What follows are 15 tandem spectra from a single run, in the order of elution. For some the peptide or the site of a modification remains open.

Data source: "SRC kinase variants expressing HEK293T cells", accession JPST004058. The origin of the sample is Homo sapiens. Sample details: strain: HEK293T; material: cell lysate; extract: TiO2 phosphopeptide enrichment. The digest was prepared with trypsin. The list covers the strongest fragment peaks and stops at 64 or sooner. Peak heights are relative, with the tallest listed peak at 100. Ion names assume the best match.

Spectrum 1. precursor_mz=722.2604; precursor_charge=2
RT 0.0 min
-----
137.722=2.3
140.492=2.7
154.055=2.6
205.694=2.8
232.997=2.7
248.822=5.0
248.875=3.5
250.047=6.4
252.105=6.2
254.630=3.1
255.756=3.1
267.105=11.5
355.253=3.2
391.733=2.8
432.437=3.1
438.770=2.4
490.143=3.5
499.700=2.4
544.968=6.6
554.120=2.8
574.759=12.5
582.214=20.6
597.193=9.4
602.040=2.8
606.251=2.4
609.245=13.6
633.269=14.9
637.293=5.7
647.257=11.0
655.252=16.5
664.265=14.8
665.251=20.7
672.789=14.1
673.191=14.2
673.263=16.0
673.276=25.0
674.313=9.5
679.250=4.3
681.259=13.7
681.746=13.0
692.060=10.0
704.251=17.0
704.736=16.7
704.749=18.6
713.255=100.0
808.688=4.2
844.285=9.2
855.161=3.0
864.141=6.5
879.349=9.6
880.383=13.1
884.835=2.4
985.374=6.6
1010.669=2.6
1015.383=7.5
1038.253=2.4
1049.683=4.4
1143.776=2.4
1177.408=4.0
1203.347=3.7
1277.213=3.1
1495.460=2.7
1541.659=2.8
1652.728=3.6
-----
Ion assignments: 1177.408 y10 | 267.105 b2 | 582.214 b5 | 1015.383 b9 | 673.191 y5-17 | 844.285 y7-18 | 879.349 y8-98 | 665.251 b6-18 | 673.276 p-98(2+) | 713.255 p-18(2+)
Candidate sequences:
1) EHEADTANM[Oxidation]S[Phospho]DK - moderate, 80%
2) EHEADT[Phospho]ANM[Oxidation]SDK - very weak, 5%
Too few site-determining ions to place the modification firmly.
Neutral mass: 1442.506 Da

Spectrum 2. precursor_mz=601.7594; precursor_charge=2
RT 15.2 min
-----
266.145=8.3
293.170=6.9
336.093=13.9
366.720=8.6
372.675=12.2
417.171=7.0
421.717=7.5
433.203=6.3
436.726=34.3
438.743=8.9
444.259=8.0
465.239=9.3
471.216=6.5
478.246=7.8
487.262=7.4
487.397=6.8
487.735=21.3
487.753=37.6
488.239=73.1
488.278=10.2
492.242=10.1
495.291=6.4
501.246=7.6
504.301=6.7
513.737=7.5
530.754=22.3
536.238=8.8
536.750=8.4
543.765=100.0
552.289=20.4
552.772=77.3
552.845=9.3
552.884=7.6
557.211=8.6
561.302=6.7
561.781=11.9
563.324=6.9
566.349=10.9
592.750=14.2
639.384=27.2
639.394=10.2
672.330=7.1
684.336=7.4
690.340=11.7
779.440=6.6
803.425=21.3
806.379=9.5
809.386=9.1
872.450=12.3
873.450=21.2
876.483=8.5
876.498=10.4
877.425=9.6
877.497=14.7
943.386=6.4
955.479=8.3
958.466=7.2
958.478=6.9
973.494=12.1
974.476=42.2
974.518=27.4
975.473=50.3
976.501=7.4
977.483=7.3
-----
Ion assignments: 561.302 y4 | 690.340 y5 | 803.425 y6 | 536.238 y8(2+) | 672.330 y5-18 | 872.450 y7-98 | 436.726 y7-98(2+) | 973.494 y8-98 | 552.772 p-98(2+) | 592.750 p-18(2+)
Candidate sequences:
1) MTS[Phospho]IEREEK - very strong, 98%
Neutral mass: 1201.504 Da

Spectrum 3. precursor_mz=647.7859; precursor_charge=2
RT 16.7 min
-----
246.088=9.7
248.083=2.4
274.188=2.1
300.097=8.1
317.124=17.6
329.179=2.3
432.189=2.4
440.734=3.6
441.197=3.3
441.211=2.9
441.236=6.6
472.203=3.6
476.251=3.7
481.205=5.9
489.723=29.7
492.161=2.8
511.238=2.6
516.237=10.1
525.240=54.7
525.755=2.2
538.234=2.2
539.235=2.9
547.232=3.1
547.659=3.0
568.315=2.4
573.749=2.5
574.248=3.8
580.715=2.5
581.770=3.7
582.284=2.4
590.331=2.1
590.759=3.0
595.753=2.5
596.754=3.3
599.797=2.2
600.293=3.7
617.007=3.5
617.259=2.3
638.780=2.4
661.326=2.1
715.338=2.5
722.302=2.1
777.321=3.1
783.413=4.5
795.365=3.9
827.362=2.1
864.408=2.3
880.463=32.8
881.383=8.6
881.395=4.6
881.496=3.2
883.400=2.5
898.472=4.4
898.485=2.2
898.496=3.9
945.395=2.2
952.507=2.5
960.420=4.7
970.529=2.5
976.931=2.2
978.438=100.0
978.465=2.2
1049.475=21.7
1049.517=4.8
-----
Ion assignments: 274.188 y2 | 538.234 y4 | 881.383 y7 | 441.197 y7(2+) | 978.438 y8 | 489.723 y8(2+) | 1049.475 y9 | 525.240 y9(2+) | 590.759 y10(2+) | 246.088 b2 | 317.124 b3 | 568.315 y5-98 | 777.321 y6-17 | 783.413 y7-98 | 432.189 y7-18(2+) | 880.463 y8-98 | 960.420 y8-18 | 440.734 y8-98(2+) | 481.205 y8-17(2+) | 476.251 y9-98(2+) | 516.237 y9-18(2+) | 300.097 b3-17 | 638.780 p-18(2+)
Candidate sequences:
1) NMAPSQQS[Phospho]PVR - very strong, 99%
Neutral mass: 1293.557 Da

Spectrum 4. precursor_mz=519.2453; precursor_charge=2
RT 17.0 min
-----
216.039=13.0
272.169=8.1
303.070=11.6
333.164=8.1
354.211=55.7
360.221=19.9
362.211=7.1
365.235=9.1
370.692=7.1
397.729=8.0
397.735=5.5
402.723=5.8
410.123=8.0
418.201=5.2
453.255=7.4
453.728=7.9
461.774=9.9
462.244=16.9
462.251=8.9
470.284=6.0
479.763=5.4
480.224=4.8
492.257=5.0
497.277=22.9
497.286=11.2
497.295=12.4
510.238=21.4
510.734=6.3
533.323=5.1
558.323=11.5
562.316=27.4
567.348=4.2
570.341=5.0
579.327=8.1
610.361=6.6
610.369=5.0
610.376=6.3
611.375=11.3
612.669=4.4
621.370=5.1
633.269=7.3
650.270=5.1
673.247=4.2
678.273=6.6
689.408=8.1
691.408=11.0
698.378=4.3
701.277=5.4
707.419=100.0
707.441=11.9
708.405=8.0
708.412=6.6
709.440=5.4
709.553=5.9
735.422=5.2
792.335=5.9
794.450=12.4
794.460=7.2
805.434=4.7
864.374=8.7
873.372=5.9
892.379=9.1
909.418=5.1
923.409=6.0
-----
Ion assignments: 360.221 y3 | 497.286 y4 | 610.369 y5 | 707.419 y6 | 354.211 y6(2+) | 794.450 y7 | 397.729 y7(2+) | 678.273 b5 | 873.372 b7-18 | 216.039 a1 | 303.070 a2 | 650.270 a5 | 510.238 p-18(2+) | 510.734 p-17(2+) | 462.244 internal-PLHN
Candidate sequences:
1) Y[Phospho]SPLHNVK - strong, 95%
Neutral mass: 1036.476 Da

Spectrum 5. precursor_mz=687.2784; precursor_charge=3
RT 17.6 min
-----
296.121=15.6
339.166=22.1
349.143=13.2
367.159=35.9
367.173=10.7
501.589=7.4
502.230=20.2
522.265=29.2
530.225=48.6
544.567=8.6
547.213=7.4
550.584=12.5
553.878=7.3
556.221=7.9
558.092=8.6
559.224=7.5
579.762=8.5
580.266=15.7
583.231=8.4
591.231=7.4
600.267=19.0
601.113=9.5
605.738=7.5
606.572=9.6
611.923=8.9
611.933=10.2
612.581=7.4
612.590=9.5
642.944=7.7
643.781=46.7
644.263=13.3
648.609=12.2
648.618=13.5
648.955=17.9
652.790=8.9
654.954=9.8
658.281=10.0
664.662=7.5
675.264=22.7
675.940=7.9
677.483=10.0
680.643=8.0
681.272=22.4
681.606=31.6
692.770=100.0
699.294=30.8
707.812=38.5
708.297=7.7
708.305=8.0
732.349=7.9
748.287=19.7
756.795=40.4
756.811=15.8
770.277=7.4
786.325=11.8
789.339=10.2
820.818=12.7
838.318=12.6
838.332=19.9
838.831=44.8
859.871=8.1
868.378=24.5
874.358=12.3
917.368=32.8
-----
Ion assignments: 522.265 y4 | 786.325 y6 | 605.738 y9(2+) | 692.770 y11(2+) | 756.795 y12(2+) | 838.332 y13(2+) | 917.368 y15(2+) | 644.263 y16(3+) | 600.267 y10-98(2+) | 643.781 y11-98(2+) | 707.812 y12-98(2+) | 748.287 y12-17(2+) | 789.339 y13-98(2+) | 868.378 y15-98(2+) | 296.121 b3-18 | 367.159 b4-18 | 530.225 b5-18 | 658.281 b6-18 | 681.272 p-18(3+) | 681.606 p-17(3+)
Candidate sequences:
1) EPSAYQSSTRS[Phospho]PS[Phospho]PYSR - moderate, 75%
2) EPSAYQSST[Phospho]RSPS[Phospho]PYSR - very weak, 10%
Too few site-determining ions to place the modification firmly.
Neutral mass: 2058.813 Da

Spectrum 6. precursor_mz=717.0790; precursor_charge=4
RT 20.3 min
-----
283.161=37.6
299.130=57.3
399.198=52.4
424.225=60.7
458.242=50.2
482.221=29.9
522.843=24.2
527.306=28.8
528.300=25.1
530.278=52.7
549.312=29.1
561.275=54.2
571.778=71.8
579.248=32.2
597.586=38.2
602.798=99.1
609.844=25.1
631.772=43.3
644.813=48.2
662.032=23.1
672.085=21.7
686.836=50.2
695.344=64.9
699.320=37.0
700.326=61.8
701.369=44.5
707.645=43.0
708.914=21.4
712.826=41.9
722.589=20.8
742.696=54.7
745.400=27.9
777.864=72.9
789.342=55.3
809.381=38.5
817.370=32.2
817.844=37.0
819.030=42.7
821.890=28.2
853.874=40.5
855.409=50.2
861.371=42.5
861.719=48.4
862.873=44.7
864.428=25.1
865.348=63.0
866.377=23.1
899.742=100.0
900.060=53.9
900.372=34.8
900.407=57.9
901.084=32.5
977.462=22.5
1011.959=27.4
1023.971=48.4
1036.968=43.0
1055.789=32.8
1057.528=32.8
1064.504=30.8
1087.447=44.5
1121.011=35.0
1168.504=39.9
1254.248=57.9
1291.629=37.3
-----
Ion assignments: 865.348 y9 | 789.342 y17(2+) | 817.844 y18(2+) | 861.371 y19(2+) | 707.645 y24(3+) | 899.742 y29(3+) | 699.320 y30(4+) | 745.400 b7 | 1057.528 b11 | 644.813 b14(2+) | 695.344 b15(2+) | 579.248 y12-17(2+) | 1011.959 y24-98(2+) | 686.836 b15-17(2+) | 1121.011 b26-98(2+) | 712.826 p-17(4+) | 561.275 internal-PPQTH
Candidate sequences:
1) APPQTHLPSGASSGTGSASATHGGGS[Phospho]PPGTR - moderate, 80%
2) anything else - very weak, 20%
Neutral mass: 2864.287 Da

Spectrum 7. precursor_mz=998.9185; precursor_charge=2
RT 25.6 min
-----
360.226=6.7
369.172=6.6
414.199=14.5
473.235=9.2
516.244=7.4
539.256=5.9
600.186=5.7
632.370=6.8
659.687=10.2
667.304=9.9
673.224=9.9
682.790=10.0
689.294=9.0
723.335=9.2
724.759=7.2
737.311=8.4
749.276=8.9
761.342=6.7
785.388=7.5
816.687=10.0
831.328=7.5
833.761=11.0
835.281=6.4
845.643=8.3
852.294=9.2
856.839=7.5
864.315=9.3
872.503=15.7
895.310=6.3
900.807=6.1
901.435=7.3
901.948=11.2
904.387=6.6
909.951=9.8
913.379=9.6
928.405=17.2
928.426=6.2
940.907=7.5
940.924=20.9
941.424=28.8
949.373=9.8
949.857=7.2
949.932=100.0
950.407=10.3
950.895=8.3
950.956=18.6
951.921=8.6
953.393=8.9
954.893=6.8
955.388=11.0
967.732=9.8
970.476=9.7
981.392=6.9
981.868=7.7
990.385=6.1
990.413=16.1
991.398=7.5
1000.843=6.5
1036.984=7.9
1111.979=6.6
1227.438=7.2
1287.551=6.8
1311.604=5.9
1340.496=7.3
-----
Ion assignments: 539.256 y4 | 785.388 y6 | 970.476 y8 | 856.839 y14(2+) | 913.379 y15(2+) | 414.199 b4 | 872.503 y8-98 | 904.387 y15-18(2+) | 895.310 b8-17 | 949.932 p-98(2+) | 990.413 p-17(2+)
Candidate sequences:
1) GNIETTS[Phospho]EDGQVFS[Phospho]PKK - weak, 50%
2) GNIETT[Phospho]SEDGQVFS[Phospho]PKK - very weak, 20%
3) GNIET[Phospho]TSEDGQVFS[Phospho]PKK - very weak, 20%
Too few site-determining ions to place the modification firmly.
Neutral mass: 1995.822 Da

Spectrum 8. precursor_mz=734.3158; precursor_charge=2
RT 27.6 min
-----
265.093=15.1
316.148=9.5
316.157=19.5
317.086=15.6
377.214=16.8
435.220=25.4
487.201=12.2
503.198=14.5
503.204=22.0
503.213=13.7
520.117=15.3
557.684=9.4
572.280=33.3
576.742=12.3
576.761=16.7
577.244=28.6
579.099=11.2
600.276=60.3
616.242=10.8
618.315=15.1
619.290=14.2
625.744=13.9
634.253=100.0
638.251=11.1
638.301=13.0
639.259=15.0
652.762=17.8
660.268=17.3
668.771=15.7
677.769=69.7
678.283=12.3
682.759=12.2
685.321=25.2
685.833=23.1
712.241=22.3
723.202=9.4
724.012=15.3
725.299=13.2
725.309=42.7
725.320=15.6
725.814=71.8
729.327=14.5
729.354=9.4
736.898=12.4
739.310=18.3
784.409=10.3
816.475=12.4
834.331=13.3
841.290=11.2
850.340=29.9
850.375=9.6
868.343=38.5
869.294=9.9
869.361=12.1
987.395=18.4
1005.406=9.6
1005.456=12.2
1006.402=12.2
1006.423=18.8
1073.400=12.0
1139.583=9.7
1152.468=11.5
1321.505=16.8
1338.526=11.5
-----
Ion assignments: 638.251 y4 | 739.310 y5 | 868.343 y6 | 1005.406 y7 | 503.204 y7(2+) | 1152.468 y8 | 576.742 y8(2+) | 634.253 y9(2+) | 677.769 y10(2+) | 316.148 b3 | 600.276 b5 | 729.327 b6 | 1073.400 b8 | 1321.505 b10 | 377.214 y3-18 | 850.340 y6-18 | 987.395 y7-18 | 625.744 y9-17(2+) | 668.771 y10-18(2+) | 572.280 a5 | 685.321 p-98(2+) | 725.309 p-18(2+) | 725.814 p-18(2+) M+1
Candidate sequences:
1) ISDFHETY[Phospho]TFK - very strong, 99%
Neutral mass: 1466.617 Da

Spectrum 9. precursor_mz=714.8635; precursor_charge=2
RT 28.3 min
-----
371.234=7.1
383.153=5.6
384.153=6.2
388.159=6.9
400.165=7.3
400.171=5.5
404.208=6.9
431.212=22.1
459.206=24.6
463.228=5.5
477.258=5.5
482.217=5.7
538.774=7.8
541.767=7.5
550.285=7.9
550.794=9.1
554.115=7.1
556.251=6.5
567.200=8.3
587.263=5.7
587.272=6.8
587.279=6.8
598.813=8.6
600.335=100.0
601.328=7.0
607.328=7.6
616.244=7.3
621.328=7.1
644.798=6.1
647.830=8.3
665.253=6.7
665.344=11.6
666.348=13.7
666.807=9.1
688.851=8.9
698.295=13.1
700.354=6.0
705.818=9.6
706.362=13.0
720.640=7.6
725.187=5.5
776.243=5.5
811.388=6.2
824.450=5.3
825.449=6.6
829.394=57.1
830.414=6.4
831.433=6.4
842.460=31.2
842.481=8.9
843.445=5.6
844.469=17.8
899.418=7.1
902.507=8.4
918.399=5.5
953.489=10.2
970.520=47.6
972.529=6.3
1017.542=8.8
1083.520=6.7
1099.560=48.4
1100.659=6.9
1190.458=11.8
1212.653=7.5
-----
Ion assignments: 587.263 y4 | 700.354 y5 | 829.394 y6 | 600.335 b5 | 842.460 b7 | 811.388 y6-18 | 824.450 b7-18
Candidate sequences:
1) KLTQEEIKMT[Phospho]K - strong, 85%
2) anything else - very weak, 15%
Neutral mass: 1427.712 Da

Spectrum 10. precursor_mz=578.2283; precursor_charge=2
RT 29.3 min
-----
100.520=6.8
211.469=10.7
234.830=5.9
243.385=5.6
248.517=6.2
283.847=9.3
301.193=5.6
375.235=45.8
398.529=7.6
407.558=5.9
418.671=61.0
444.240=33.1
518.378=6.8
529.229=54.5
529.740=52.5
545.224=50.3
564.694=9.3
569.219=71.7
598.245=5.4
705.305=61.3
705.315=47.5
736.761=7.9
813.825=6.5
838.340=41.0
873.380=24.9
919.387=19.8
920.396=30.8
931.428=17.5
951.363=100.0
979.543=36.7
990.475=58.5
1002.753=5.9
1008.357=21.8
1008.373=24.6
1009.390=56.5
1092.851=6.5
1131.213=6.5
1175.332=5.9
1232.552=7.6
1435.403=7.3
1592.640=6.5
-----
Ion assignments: 375.235 y3 | 705.305 y5 | 418.671 y6(2+) | 951.363 y7 | 1008.373 y8 | 569.219 p-18(2+)
Candidate sequences:
1) FGDMSY[Phospho]SIR - strong, 95%
Neutral mass: 1154.442 Da

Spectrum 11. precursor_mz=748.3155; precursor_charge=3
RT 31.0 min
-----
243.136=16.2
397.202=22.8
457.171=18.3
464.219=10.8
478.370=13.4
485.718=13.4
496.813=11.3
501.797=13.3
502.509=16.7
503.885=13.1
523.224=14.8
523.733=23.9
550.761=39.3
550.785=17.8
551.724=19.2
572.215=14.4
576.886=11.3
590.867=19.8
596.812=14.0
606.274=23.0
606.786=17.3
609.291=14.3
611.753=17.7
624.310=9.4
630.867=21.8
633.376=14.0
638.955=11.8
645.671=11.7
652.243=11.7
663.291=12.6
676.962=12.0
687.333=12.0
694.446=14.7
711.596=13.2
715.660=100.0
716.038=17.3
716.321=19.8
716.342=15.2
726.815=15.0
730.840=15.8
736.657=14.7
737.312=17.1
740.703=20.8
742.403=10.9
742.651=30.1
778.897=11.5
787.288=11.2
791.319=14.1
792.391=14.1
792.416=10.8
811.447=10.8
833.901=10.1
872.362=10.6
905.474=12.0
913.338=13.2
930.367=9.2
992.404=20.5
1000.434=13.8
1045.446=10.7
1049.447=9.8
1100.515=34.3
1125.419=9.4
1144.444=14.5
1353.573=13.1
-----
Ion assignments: 624.310 y5 | 791.319 y6 | 1100.515 y9 | 550.761 y9(2+) | 913.338 b7 | 457.171 b7(2+) | 572.215 b9(2+) | 1353.573 b11 | 726.815 b12(2+) | 792.391 y7-98 | 872.362 y7-18 | 905.474 y8-98 | 606.274 y10-18(2+) | 1045.446 b9-98 | 1125.419 b9-18 | 523.224 b9-98(2+) | 611.753 b10-18(2+) | 715.660 p-98(3+) | 742.651 p-17(3+)
Candidate sequences:
1) SES[Phospho]PFRETEPLVS[Phospho]PHQDK - weak, 50%
2) S[Phospho]ESPFRETEPLVS[Phospho]PHQDK - weak, 40%
Too few site-determining ions to place the modification firmly.
Neutral mass: 2241.925 Da

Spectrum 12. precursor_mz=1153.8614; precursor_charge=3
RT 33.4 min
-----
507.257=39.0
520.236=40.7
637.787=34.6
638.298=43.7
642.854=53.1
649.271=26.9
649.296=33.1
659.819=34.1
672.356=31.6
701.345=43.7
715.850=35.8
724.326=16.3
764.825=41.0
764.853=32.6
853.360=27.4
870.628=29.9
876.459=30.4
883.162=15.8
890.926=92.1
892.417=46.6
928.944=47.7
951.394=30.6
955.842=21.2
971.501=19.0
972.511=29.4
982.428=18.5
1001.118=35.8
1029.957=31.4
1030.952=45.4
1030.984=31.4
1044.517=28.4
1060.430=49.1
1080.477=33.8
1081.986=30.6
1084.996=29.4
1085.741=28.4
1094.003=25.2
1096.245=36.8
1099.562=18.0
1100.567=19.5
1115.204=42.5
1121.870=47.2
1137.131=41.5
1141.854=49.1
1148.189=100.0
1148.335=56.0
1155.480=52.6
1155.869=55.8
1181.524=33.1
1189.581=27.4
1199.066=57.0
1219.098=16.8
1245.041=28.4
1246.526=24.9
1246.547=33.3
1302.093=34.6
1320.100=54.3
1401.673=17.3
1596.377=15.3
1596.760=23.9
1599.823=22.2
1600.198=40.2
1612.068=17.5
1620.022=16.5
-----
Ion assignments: 520.236 y4 | 649.271 y5 | 637.787 y11(2+) | 890.926 y16(2+) | 1029.957 y18(2+) | 1080.477 y19(2+) | 1245.041 y22(2+) | 971.501 b10 | 1099.562 b11 | 1401.673 b14 | 1148.189 p-17(3+) | 1100.567 b11 M+1
Candidate sequences:
1) APVSSTESVIQSNTPT[Phospho]PPPSQPLNETAEEESR - moderate, 65%
2) APVSSTESVIQSNTPTPPPSQPLNET[Phospho]AEEESR - very weak, 15%
3) APVSSTESVIQSNTPTPPPS[Phospho]QPLNETAEEESR - very weak, 5%
Too few site-determining ions to place the modification firmly.
Neutral mass: 3458.562 Da

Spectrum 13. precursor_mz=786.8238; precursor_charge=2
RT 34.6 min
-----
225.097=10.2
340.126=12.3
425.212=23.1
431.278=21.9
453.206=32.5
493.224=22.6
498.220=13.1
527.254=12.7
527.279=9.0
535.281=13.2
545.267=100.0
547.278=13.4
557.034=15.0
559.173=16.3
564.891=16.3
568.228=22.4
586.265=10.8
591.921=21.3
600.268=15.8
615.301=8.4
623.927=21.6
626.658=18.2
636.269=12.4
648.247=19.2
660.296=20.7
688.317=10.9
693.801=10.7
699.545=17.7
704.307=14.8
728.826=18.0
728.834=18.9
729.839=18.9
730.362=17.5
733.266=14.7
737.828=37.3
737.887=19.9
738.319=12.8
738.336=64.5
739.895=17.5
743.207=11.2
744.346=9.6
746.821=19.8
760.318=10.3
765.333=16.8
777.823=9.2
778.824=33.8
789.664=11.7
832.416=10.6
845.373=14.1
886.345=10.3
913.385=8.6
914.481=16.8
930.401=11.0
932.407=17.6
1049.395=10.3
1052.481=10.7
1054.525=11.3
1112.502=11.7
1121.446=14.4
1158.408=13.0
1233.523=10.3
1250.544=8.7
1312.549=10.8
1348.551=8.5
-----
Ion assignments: 545.267 y4 | 886.345 y7 | 1233.523 y10 | 1348.551 y11 | 225.097 b2 | 340.126 b3 | 453.206 b4 | 600.268 b5 | 527.254 y4-18 | 1250.544 y11-98 | 930.401 b9-98 | 425.212 a4 | 737.828 p-98(2+) | 777.823 p-18(2+) | 738.336 p-98(2+) M+1
Candidate sequences:
1) HSDLFSSSS[Phospho]PWDK - moderate, 65%
2) HSDLFSS[Phospho]SSPWDK - very weak, 15%
3) HSDLFS[Phospho]SSSPWDK - very weak, 10%
4) HSDLFSSS[Phospho]SPWDK - very weak, 10%
Too few site-determining ions to place the modification firmly.
Neutral mass: 1571.633 Da

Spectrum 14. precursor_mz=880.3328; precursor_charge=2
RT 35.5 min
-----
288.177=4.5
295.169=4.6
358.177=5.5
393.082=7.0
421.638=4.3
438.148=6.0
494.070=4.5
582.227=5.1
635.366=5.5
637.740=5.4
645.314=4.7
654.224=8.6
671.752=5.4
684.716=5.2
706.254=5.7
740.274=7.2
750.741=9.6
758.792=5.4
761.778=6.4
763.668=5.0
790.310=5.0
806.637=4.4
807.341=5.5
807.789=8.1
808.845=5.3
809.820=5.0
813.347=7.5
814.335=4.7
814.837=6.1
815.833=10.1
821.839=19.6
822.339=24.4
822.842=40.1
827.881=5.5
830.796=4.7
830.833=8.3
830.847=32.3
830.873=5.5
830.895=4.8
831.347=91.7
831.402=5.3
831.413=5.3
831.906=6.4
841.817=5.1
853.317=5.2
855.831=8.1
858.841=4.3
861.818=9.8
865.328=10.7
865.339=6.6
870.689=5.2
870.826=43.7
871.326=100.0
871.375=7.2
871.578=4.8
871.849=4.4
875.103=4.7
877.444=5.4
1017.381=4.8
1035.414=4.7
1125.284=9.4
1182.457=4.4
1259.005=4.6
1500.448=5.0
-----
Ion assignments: 635.366 y5 | 1125.284 b10 | 1500.448 b13 | 831.347 p-98(2+) | 871.326 p-18(2+)
Candidate sequences:
1) S[Phospho]MGETES[Phospho]GDAFLDLK - very weak, 35%
2) SMGET[Phospho]ES[Phospho]GDAFLDLK - very weak, 15%
3) S[Phospho]MGET[Phospho]ESGDAFLDLK - very weak, 10%
4) anything else - weak, 40%
Too few site-determining ions to place the modification firmly.
Neutral mass: 1758.651 Da

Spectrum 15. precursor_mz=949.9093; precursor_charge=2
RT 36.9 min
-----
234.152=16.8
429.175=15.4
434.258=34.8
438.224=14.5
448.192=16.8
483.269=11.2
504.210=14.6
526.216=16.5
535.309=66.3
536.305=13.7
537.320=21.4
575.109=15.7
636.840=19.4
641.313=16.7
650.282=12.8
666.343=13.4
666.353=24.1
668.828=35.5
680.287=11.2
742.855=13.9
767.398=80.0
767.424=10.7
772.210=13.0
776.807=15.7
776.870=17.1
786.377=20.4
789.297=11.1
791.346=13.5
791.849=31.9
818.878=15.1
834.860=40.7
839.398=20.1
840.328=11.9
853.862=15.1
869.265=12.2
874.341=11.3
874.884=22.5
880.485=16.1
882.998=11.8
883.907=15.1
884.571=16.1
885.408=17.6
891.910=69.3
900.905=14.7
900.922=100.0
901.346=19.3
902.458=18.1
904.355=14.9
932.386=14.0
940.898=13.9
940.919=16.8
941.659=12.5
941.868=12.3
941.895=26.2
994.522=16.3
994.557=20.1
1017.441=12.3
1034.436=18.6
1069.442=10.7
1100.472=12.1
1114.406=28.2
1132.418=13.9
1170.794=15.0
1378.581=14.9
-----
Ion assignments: 434.258 y4 | 535.309 y5 | 666.353 y6 | 767.398 y7 | 880.485 y8 | 994.522 y9 | 791.346 y14(2+) | 834.860 y15(2+) | 1132.418 b10 | 680.287 y12-18(2+) | 668.828 y13-98(2+) | 504.210 b5-18 | 1034.436 b10-98 | 1114.406 b10-18 | 900.922 p-98(2+) | 940.898 p-18(2+)
Candidate sequences:
1) ETSFGS[Phospho]SENITMTSLSK - moderate, 75%
2) ETSFGSS[Phospho]ENITMTSLSK - very weak, 20%
Too few site-determining ions to place the modification firmly.
Neutral mass: 1897.804 Da